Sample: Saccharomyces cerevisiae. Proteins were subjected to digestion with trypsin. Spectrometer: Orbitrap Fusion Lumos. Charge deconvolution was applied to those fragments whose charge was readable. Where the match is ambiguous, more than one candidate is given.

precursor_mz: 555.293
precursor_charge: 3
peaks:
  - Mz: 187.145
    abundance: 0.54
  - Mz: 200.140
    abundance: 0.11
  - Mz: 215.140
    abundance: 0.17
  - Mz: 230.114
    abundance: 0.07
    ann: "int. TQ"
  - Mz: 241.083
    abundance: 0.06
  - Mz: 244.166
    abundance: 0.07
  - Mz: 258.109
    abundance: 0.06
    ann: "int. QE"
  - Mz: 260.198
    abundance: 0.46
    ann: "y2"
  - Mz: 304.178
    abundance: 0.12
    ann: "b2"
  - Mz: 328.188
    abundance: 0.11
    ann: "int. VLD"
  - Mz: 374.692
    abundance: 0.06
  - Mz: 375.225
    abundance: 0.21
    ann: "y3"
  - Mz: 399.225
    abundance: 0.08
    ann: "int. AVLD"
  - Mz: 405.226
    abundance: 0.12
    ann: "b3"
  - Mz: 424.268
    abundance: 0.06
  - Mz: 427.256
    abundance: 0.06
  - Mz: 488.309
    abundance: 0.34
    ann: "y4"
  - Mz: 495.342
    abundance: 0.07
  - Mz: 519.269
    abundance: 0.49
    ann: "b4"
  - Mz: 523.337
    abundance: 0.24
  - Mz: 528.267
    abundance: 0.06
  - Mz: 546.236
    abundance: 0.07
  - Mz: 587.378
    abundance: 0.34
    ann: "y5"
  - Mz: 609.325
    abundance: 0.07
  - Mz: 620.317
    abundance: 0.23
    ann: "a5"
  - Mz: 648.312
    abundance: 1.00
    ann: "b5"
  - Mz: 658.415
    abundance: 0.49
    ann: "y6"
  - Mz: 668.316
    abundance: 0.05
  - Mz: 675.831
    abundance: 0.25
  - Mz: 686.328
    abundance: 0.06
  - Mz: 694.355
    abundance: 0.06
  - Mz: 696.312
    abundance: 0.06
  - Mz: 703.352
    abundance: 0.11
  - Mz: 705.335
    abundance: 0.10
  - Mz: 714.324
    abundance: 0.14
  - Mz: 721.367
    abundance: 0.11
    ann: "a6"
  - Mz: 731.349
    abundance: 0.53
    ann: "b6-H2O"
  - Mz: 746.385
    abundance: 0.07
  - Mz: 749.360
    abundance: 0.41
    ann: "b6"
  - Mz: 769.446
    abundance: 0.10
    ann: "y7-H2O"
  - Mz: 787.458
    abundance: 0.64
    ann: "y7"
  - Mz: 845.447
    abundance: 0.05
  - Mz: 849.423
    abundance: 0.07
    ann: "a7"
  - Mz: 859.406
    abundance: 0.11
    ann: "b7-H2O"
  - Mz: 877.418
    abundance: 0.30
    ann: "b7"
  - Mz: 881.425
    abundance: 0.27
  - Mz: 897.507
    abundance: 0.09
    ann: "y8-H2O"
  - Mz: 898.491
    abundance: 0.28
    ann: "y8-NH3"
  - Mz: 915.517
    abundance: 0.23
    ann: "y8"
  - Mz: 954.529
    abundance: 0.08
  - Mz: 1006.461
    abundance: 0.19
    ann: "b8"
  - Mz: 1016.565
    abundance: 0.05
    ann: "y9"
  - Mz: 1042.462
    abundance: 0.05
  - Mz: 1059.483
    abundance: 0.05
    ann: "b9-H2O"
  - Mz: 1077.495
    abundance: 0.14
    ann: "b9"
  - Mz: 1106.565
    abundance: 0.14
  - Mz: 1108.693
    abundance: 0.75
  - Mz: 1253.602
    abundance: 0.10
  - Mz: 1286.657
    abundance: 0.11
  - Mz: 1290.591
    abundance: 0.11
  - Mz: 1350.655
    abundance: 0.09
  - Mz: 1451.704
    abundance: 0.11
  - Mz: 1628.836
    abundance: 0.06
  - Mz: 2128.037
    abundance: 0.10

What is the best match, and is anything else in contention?
RFTNETQEAVLDLK [0.99]